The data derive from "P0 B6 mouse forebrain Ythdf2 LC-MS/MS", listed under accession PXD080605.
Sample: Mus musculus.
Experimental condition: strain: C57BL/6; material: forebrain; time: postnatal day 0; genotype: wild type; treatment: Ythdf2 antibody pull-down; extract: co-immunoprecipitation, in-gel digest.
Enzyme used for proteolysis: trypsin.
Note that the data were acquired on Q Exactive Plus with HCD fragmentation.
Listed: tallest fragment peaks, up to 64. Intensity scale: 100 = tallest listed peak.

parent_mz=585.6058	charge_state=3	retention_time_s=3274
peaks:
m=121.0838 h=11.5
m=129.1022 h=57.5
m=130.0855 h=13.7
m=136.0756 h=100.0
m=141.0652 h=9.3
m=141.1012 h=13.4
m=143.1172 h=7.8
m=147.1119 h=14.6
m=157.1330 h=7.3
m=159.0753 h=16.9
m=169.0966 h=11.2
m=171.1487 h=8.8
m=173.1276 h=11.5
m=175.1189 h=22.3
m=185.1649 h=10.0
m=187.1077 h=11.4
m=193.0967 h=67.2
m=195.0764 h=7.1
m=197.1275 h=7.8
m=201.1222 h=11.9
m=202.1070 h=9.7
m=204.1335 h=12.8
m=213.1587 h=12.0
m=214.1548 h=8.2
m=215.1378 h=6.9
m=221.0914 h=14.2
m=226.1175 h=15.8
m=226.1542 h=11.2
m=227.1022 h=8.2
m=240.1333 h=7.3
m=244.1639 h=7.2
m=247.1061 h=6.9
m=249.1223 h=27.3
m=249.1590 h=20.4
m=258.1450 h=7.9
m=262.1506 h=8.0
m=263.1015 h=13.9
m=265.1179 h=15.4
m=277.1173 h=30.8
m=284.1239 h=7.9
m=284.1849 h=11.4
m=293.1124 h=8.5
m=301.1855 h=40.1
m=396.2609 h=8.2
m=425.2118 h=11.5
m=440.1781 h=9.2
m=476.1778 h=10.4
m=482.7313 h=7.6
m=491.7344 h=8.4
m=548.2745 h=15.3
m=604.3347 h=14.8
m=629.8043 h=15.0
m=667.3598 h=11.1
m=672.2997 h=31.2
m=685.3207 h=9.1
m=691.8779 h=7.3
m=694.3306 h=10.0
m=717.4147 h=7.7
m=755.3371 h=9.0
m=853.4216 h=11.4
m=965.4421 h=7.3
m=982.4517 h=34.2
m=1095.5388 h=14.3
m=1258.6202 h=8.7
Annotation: y1 = 175.1189 | y2 = 262.1506 | y3 = 425.2118 | y5 = 667.3598 | y6 = 853.4216 | y7 = 982.4517 | y7 2+ = 491.7344 | y8 = 1095.5388 | y8 2+ = 548.2745 | y9 = 1258.6202 | y9 2+ = 629.8043 | y10 2+ = 694.3306 | b2 = 221.0914 | y7-NH3 = 965.4421 | y7-H2O 2+ = 482.7313 | y10-H2O 2+ = 685.3207 | b6-H2O = 755.3371 | a2 = 193.0967 | internal-YFE = 440.1781 | imm. Y = 136.0756
Proposed peptide: GYFEYIEE[Carbamidomethyl]NKYSR (80%); GYFEYIE[Carbamidomethyl]ENKYSR (5%)
Localization is not certain.
Species: Mus musculus | Measured neutral mass: 1753.796 Da